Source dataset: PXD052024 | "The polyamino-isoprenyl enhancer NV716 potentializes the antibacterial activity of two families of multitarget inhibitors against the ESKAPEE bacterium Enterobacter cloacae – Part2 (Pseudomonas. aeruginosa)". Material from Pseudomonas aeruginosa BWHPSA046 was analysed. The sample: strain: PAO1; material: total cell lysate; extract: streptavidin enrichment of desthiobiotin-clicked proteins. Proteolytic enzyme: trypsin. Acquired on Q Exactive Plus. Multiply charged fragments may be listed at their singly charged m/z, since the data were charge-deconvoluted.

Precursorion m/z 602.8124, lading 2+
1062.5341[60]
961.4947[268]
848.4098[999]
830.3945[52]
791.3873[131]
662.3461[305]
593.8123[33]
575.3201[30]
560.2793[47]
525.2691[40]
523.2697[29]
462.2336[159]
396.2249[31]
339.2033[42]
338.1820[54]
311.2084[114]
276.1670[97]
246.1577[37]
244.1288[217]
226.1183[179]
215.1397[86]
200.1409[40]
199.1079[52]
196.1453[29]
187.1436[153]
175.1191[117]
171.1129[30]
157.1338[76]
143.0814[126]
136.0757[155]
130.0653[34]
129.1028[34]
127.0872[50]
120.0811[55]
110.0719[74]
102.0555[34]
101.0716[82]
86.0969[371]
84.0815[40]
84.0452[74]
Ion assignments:
ion	m/z
y(8)	848.4098
Imm-L/I	86.0969
y(6)	662.3461
y(9)	961.4947
b(3)	244.1288
b(3)-H2O	226.1183
y(4)	462.2336
int TL-CO	187.1436
y(7)	791.3873
b(2)	143.0814
y(1)	175.1191
y(2)	276.1670
int TL	215.1397
Imm-E-H2O	84.0452
y(10)	1062.5341
y(8)-H2O	830.3945
b(4)-H2O	339.2033
b(6)-H2O	525.2691
Imm-E	102.0555
prec-H2O^2+	593.8123
b(5)-H2O	396.2249
int LG	171.1129
y(5)	575.3201
Sequences that fit:
1. AATLGESLGETR (confidence 0.99)
Formula: C49H85N15O20
Matched intensity: 78%
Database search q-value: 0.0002